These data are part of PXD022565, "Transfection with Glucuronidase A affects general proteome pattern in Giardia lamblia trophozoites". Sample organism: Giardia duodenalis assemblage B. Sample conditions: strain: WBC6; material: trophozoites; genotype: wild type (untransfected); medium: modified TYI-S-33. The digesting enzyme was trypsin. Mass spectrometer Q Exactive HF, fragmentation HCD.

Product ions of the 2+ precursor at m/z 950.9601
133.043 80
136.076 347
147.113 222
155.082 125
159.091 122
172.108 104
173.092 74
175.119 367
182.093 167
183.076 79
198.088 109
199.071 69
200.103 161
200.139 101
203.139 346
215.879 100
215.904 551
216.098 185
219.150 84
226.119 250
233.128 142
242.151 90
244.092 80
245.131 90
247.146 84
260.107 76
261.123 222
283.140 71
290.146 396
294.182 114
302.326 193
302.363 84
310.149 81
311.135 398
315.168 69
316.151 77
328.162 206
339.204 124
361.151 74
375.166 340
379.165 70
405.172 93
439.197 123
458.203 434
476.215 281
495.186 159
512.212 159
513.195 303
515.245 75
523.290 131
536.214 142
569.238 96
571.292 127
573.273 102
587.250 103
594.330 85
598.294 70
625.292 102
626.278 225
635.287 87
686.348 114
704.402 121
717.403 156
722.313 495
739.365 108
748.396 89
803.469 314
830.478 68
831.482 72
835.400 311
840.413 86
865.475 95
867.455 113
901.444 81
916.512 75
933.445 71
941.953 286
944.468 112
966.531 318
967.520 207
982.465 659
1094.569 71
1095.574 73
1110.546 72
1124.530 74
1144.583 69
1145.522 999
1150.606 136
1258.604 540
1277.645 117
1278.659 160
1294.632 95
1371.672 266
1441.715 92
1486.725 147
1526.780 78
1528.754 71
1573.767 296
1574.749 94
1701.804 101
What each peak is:
175.119: y1
290.146: y2
405.172: y3
536.214: y4
635.287: y5
722.313: y6
835.400: y7
982.465: y8
1145.522: y9
573.273: y9 2+
1258.604: y10
686.348: y11 2+
1486.725: y12
1573.767: y13
1701.804: y14
200.103: b2
328.162: b3
182.093: b2-H2O
183.076: b2-NH3
310.149: b3-H2O
311.135: b3-NH3
512.212: b5-H2O
513.195: b5-NH3
625.292: b6-H2O
626.278: b6-NH3
739.365: b7-NH3
901.444: b8-H2O
172.108: a2
941.953: prec-H2O 2+
198.088: internal QS-H2O
216.098: internal QS
316.151: internal SDL
136.076: imm. Y
Best match: QAQSDLLYFISVMDDR, 0.99
Theoretical neutral mass: 1899.9037 Da | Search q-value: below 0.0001 | Neutral mass: 1899.906 Da